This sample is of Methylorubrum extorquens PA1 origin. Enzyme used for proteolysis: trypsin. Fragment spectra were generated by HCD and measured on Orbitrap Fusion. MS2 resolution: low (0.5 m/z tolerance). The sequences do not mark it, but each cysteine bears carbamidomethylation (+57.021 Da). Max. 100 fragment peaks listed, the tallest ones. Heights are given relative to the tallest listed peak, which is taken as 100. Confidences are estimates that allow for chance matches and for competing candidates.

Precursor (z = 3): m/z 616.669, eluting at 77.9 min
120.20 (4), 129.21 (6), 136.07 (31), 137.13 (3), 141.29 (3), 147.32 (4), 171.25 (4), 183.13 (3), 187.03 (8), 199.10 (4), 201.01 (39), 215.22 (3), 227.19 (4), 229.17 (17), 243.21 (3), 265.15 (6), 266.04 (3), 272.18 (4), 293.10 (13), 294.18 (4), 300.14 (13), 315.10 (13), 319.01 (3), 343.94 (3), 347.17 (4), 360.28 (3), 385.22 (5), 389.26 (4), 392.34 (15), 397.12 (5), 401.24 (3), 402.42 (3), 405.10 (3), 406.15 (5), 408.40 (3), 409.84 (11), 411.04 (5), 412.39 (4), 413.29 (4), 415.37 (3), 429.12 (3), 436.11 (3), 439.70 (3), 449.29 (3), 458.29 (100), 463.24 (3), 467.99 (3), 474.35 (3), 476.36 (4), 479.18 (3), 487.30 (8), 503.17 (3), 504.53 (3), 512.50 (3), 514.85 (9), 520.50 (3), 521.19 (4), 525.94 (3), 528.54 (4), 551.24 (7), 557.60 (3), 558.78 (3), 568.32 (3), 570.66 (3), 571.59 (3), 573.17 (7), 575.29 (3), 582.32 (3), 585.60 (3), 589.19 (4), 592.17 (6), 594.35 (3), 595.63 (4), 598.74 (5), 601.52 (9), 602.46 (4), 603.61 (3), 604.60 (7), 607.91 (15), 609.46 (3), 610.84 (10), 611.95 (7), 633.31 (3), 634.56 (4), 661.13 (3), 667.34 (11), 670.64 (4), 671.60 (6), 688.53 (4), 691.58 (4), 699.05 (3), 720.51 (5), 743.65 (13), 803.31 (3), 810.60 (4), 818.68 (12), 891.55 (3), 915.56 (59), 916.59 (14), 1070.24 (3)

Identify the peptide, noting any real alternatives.
DLYELGEIPPLGHVPAK [99%]

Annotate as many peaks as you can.
136.07 [immonium Y], 201.01 [a2], 229.17 [b2], 315.10 [y3], 392.34 [b3], 409.84 [y8 2+], 458.29 [y9 2+], 514.85 [y10 2+], 521.19 [b4], 551.24 [y5], 607.91 [y12 2+], 610.84 [p-H2O 3+], 818.68 [y8], 915.56 [y9], 916.59 [y9 iso1]

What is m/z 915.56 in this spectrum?
m/z 915.56 = y9; the last 9 residues (PPLGHVPAK), charge 1+.

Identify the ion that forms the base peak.
The ion observed at m/z 458.29 is y9 2+. It represents the last 9 residues (PPLGHVPAK), charge 2+.

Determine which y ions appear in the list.
y3, y5, y8, y9, y10 and y12.

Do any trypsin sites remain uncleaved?
None.